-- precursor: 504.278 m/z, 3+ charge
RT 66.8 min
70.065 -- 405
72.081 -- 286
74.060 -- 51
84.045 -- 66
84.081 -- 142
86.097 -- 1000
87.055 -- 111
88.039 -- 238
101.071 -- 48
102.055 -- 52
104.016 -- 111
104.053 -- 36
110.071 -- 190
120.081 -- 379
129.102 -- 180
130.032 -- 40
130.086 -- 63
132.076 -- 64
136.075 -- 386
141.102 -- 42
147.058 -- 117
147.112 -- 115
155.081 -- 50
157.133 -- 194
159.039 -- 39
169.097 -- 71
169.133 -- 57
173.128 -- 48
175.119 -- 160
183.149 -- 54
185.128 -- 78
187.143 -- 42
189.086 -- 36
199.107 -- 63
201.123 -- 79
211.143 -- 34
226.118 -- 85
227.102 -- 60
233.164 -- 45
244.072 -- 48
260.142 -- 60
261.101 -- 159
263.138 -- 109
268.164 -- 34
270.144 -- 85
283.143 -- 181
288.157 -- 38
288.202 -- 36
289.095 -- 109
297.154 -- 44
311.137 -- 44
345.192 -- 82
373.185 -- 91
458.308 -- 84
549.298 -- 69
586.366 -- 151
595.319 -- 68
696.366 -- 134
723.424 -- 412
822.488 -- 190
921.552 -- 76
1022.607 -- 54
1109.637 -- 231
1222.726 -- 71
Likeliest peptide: NC[+71.0371]ISTVVHQGLIR
Conf.: near certain
Mods: propionamide on C2
Molecular formula: C64H111N21O19S
Theoretical neutral mass: 1509.8086 Da
Share of listed intensity explained: 46%
Cleavages seen: 10 of 12
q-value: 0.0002
Source protein: DNA-dependent protein kinase catalytic subunit (PRKDC, P78527)
Protein positions: 477-489
Species: Homo sapiens
Precursor neutral mass: 1509.812 Da
Order not fixed by the main ion series: N1-C2, G10-L11
Interpreted peaks: {"V immonium": 72.081, "T immonium": 74.060, "Q-NH3 immonium": 84.045, "L/I immonium": 86.097, "a1": 87.055, "Q immonium": 101.071, "H immonium": 110.071, "internal IS-CO": 173.128, "y1": 175.119, "internal ST": 189.086, "internal IS": 201.123, "a2": 261.101, "y2": 288.202, "b2": 289.095, "y4": 458.308, "y5": 586.366, "y6": 723.424, "y7": 822.488, "y8": 921.552, "y9": 1022.607, "y10": 1109.637, "y11": 1222.726}

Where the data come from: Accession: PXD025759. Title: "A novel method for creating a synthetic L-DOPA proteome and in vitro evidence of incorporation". The sample was obtained from Homo sapiens. The sample: strain: SH-SY5Y; material: cell lysate tryptic digest (pooled, untreated cells); treatment: none (unconverted control digest); dose: none. Digestion enzyme: trypsin. Tandem mass spectra were obtained on Q Exactive.